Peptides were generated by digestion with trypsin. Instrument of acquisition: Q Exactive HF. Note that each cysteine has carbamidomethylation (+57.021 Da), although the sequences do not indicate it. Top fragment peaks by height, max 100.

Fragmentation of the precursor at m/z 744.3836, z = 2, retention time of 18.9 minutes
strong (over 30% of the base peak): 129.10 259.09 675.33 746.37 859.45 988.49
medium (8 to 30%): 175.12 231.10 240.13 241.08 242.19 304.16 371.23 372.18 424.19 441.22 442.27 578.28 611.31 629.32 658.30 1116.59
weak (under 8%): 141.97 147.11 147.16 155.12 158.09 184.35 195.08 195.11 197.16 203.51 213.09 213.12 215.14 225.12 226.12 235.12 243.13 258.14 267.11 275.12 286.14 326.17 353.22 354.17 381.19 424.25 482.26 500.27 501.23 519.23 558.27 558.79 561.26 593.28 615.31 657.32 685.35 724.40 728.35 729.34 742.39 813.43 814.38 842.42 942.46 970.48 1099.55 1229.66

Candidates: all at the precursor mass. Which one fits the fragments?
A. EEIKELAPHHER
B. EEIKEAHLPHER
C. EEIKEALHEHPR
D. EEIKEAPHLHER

Which one? A, EEIKELAPHHER.

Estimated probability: 99%
Assigned peaks: 675.33 -> y_5+ | 259.09 -> b_2+ | 988.49 -> y_8+ | 859.45 -> y_7+ | 746.37 -> y_6+ | 231.10 -> a_2+ | 175.12 -> y_1+ | 1116.59 -> y_9+ | 242.19 -> int(IK) | 241.08 -> b_2-H2O+ | 441.22 -> y_3+ | 611.31 -> b_5-H2O+ | 629.32 -> b_5+ | 658.30 -> y_5-NH3+ | 371.23 -> int(EIK) | 372.18 -> b_3+ | 304.16 -> y_2+ | 578.28 -> y_4+ | 240.13 -> int(KE-H2O) | 424.19 -> y_3-NH3+ | 970.48 -> y_8-H2O+ | 353.22 -> int(EIK-H2O) | 258.14 -> int(KE) | 1229.66 -> y_10+ | 215.14 -> int(EI-CO) | 842.42 -> y_7-NH3+ | 558.79 -> y_9++ | 561.26 -> y_4-NH3+ | 482.26 -> b_4-H2O+ | 813.43 -> b_7+ | 243.13 -> int(EI) | 729.34 -> y_6-NH3+ | 742.39 -> b_6+ | 1099.55 -> y_9-NH3+ | 267.11 -> int(HE) | 354.17 -> b_3-H2O+ | 225.12 -> int(EI-H2O) | 500.27 -> b_4+ | 275.12 -> int(HH) | 728.35 -> y_6-H2O+ | 158.09 -> y_1-NH3+